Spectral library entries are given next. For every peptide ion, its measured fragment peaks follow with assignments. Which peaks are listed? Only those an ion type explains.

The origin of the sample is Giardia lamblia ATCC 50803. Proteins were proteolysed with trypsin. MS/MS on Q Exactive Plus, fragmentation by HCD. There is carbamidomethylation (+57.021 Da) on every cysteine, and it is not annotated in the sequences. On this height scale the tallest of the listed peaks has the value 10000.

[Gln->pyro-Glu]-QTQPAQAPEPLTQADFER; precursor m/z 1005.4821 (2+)
- x: 141.102 rel: 378 annotation: PA-CO internal
- x: 169.097 rel: 690 annotation: PA internal
- x: 175.119 rel: 507 annotation: y1
- x: 200.102 rel: 360 annotation: AQ internal
- x: 213.086 rel: 129 annotation: b2
- x: 215.139 rel: 140 annotation: LT internal
- x: 226.118 rel: 220 annotation: QP internal
- x: 227.102 rel: 259 annotation: PE internal
- x: 297.155 rel: 6235 annotation: QPA internal
- x: 304.161 rel: 210 annotation: y2
- x: 323.134 rel: 1009 annotation: b3-H2O
- x: 341.145 rel: 1898 annotation: b3
- x: 368.192 rel: 2395 annotation: PAQA internal
- x: 410.204 rel: 252 annotation: a4
- x: 438.198 rel: 1683 annotation: b4
- x: 451.229 rel: 921 annotation: y3
- x: 481.239 rel: 374 annotation: a5
- x: 509.235 rel: 2140 annotation: b5
- x: 538.773 rel: 344 annotation: y9^2+
- x: 566.254 rel: 358 annotation: y4
- x: 594.288 rel: 367 annotation: y10-H2O^2+
- x: 637.293 rel: 1126 annotation: b6
- x: 651.819 rel: 386 annotation: y11^2+
- x: 687.338 rel: 215 annotation: y12^2+
- x: 690.321 rel: 261 annotation: b7-H2O
- x: 708.330 rel: 2976 annotation: b7
- x: 765.354 rel: 453 annotation: y6
- x: 835.411 rel: 801 annotation: y15^2+
- x: 866.401 rel: 827 annotation: y7
- x: 1076.536 rel: 2722 annotation: y9
- x: 1205.585 rel: 269 annotation: y10
- x: 1284.622 rel: 273 annotation: y11-H2O
- x: 1285.600 rel: 241 annotation: y11-NH3
- x: 1302.632 rel: 10000 annotation: y11
- x: 1373.669 rel: 3843 annotation: b13
- x: 1484.702 rel: 473 annotation: y13-NH3
- x: 1501.731 rel: 492 annotation: y13
- x: 1572.757 rel: 131 annotation: y14
- x: 1669.814 rel: 267 annotation: y15
Probability: 99%

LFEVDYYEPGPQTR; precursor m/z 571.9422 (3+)
- x: 120.081 rel: 2477 annotation: Imm-F
- x: 127.087 rel: 434 annotation: PG-CO internal
- x: 136.076 rel: 7939 annotation: Imm-Y
- x: 155.082 rel: 820 annotation: PG internal
- x: 175.119 rel: 1001 annotation: y1
- x: 233.165 rel: 1301 annotation: a2
- x: 251.143 rel: 909 annotation: y4^2+
- x: 261.160 rel: 847 annotation: b2
- x: 276.167 rel: 390 annotation: y2
- x: 277.118 rel: 689 annotation: FE internal
- x: 279.098 rel: 518 annotation: DY internal
- x: 279.652 rel: 294 annotation: y5^2+
- x: 293.113 rel: 800 annotation: YE internal
- x: 299.140 rel: 860 annotation: YY-CO internal
- x: 327.134 rel: 476 annotation: YY internal
- x: 328.180 rel: 5645 annotation: y6^2+
- x: 344.146 rel: 308 annotation: EVD internal
- x: 390.204 rel: 689 annotation: b3
- x: 442.161 rel: 382 annotation: DYY internal
- x: 491.210 rel: 440 annotation: FEVD internal
- x: 501.278 rel: 1631 annotation: y4
- x: 558.300 rel: 2871 annotation: y5
- x: 604.300 rel: 500 annotation: b5
- x: 638.329 rel: 404 annotation: y6-NH3
- x: 655.353 rel: 10000 annotation: y6
- x: 766.385 rel: 531 annotation: y7-H2O
- x: 767.367 rel: 751 annotation: b6
- x: 784.392 rel: 589 annotation: y7
Probability: 99%